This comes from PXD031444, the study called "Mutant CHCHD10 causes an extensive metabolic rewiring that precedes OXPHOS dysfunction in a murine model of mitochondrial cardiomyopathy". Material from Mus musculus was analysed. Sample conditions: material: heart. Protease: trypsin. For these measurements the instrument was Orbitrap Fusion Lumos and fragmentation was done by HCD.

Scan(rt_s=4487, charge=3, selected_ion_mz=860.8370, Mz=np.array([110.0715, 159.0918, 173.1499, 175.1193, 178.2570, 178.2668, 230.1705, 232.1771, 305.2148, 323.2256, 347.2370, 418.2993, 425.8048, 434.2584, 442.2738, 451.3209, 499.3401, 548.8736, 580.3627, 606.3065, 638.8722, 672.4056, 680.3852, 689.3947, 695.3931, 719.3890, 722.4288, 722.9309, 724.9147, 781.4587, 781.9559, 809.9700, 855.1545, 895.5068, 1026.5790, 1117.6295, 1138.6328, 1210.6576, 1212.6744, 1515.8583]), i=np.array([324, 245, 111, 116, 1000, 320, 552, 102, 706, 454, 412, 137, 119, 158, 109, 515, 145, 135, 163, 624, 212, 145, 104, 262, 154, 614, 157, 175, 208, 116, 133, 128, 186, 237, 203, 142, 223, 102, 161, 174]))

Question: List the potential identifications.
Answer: [TMTpro]-K[TMTpro]LFVSC[Carbamidomethyl]TIQSIDEK[TMTpro]
Estimated confidence: 0.98

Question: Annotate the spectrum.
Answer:
451.3209	y_1
580.3627	y_2
695.3931	y_3
895.5068	y_5
425.8048	b_2^2+
499.3401	b_3^2+
548.8736	b_4^2+
672.4056	b_6^2+
722.9309	b_7^2+
855.1545	prec-NH3^3+
305.2148	intact tag

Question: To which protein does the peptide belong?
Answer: Acyl-coenzyme A thioesterase THEM4 (Them4, Q3UUI3), residues 197 to 210.

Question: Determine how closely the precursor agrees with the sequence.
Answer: By calculation the m/z is 860.8344, which means an error of +3.0 ppm.

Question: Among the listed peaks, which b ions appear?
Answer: b2, b3, b4, b6 and b7.